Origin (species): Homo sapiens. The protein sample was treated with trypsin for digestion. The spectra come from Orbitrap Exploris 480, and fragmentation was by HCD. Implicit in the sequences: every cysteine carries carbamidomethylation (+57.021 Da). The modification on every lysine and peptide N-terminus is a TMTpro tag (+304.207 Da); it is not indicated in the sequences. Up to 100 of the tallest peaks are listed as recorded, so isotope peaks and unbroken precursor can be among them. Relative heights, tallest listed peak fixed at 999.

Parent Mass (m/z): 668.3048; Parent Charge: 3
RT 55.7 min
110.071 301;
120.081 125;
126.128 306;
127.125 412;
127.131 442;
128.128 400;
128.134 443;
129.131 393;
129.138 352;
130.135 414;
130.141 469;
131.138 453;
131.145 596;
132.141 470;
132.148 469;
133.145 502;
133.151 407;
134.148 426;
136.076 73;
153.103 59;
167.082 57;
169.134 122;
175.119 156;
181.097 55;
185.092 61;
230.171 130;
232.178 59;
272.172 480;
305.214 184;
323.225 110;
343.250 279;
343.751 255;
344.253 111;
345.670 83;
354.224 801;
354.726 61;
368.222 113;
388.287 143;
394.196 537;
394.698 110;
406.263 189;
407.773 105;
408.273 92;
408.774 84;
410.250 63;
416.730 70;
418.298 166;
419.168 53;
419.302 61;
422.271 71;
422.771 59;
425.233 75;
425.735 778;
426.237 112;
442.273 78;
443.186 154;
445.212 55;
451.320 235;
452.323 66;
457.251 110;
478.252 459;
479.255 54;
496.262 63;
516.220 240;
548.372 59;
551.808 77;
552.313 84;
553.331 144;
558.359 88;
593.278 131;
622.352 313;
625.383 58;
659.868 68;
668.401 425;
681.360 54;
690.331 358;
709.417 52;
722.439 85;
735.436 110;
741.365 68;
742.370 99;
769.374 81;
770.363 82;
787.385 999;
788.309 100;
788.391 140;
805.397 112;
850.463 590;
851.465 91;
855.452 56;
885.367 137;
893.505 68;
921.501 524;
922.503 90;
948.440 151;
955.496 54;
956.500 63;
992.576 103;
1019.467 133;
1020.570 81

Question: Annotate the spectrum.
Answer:
- H immonium, 110.071
- F immonium, 120.081
- tag reporter, 126.128
- tag reporter, 127.125
- tag reporter, 127.131
- tag reporter, 128.128
- tag reporter, 128.134
- tag reporter, 129.131
- tag reporter, 129.138
- tag reporter, 130.135
- tag reporter, 130.141
- tag reporter, 131.138
- tag reporter, 131.145
- tag reporter, 132.141
- tag reporter, 132.148
- tag reporter, 133.145
- tag reporter, 133.151
- tag reporter, 134.148
- y1, 175.119
- y2, 272.172
- whole tag, 305.214
- y6-H3PO4²⁺, 345.670
- y7-H3PO4²⁺, 394.196
- y7-H3PO4²⁺ iso1, 394.698
- b1, 406.263
- y7²⁺, 443.186
- y4-H3PO4, 478.252
- y4-H3PO4 iso1, 479.255
- b2, 553.331
- y5-H3PO4, 593.278
- b3-H3PO4, 622.352
- y6-H3PO4, 690.331
- b4-H3PO4, 735.436
- y7-H3PO4, 787.385
- y6, 788.309
- y7-H3PO4 iso1, 788.391
- b5-H3PO4, 850.463
- b5-H3PO4 iso1, 851.465
- y7, 885.367
- b6-H3PO4, 921.501
- b6-H3PO4 iso1, 922.503
- b5, 948.440
- b7-H3PO4, 1020.570

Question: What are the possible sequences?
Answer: TFS(+79.97)LDAVPPDHS(+79.97)PR
Confidence: 99%

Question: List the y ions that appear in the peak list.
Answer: y1, y2, y6 and y7.

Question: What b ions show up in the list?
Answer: b1, b2 and b5.